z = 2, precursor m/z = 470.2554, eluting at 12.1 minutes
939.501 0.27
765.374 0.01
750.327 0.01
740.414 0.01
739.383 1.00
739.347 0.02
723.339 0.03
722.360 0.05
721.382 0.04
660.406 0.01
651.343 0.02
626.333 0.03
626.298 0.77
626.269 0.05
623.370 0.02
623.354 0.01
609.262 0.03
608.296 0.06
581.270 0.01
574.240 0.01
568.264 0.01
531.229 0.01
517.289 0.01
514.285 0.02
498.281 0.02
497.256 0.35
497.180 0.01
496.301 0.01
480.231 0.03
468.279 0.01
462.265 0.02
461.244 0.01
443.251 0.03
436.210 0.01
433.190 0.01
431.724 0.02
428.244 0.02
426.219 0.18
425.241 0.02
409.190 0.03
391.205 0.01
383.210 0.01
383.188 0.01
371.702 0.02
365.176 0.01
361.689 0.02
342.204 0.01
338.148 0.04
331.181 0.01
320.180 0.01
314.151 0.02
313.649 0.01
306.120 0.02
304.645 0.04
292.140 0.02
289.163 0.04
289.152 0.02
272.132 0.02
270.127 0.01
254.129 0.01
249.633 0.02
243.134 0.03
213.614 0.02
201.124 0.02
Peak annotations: 739.383 -> y7; 626.298 -> y6; 497.256 -> y5; 939.501 -> p; 426.219 -> y4; 608.296 -> y6-H2O; 722.360 -> y7-NH3; 289.163 -> y3; 721.382 -> y7-H2O; 304.645 -> y6-H2O 2+; 480.231 -> y5-NH3; 409.190 -> y4-NH3; 609.262 -> y6-NH3; 443.251 -> b4; 243.134 -> internal IE; 201.124 -> b2; 514.285 -> b5; 213.614 -> y4 2+; 272.132 -> y3-NH3; 425.241 -> b4-H2O; 651.343 -> b6; 313.649 -> y6 2+; 461.244 -> p-H2O 2+
Possible peptides:
- SIIEAHGGR | 99%
Monoisotopic mass: 938.4934 Da; Precursor error: +3.1 ppm; From protein: Sensor protein FixL (fixL, A0A0H3C7U2); Protein positions: 455-463; Species: Caulobacter vibrioides; Observed mass: 938.496 Da; Residues whose order the peaks leave open: S1-I2, G7-R9

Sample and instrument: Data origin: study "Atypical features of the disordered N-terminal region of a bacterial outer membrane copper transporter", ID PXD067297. Derived from Caulobacter vibrioides NA1000. Sample conditions: strain: NA1000; medium: PYE. The protease used was trypsin. Acquisition instrument: timsTOF Pro.